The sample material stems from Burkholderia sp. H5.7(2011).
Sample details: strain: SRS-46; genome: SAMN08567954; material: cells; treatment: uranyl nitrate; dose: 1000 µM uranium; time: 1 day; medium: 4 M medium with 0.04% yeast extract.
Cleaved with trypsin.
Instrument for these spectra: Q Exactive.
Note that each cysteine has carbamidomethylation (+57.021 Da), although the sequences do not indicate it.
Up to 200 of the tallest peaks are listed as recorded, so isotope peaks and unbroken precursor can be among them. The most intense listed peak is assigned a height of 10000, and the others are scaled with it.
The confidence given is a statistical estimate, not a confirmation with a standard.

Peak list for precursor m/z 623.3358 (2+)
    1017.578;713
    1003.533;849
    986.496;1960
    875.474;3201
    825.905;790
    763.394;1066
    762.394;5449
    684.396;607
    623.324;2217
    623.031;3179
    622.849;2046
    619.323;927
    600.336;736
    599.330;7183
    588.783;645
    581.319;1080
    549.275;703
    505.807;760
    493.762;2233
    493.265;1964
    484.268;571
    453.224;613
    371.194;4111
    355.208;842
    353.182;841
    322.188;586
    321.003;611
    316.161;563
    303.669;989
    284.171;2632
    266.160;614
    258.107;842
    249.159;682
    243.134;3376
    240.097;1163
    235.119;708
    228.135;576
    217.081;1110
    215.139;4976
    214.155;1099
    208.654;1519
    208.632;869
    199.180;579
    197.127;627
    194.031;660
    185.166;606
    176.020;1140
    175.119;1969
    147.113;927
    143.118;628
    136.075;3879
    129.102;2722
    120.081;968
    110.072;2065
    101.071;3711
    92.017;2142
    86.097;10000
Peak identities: 147.11 = y1 +K, 284.17 = y2 +H, 355.21 = y3 +A, 599.33 = y5 +PF, 762.39 = y6 +Y, 875.47 = y7 +L, 1003.53 = y8 +Q, 243.13 = b2 +IE, 371.19 = b3 +Q, 129.10 = y1-H2O, 266.16 = y2-H2O, 484.27 = y4-H2O, 986.50 = y8-NH3, 493.76 = y8-NH3^2, 353.18 = b3-H2O, 215.14 = a2, 240.10 = internal EQ-H2O, 258.11 = internal EQ, 453.22 = internal PFAH, 86.10 = immonium L/I, 101.07 = immonium Q, 110.07 = immonium H, 120.08 = immonium F, 136.08 = immonium Y, 600.34 = y5 13C, 763.39 = y6 13C
Likeliest peptide: IEQLYPFAHK (99%)
Formula: C60H88N14O15
Calculated mass: 1244.6554 Da
Intensity explained: 67%
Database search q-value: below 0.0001
Neutral mass: 1244.657 Da
Stretches of unproven order: I1-E2, P6-F7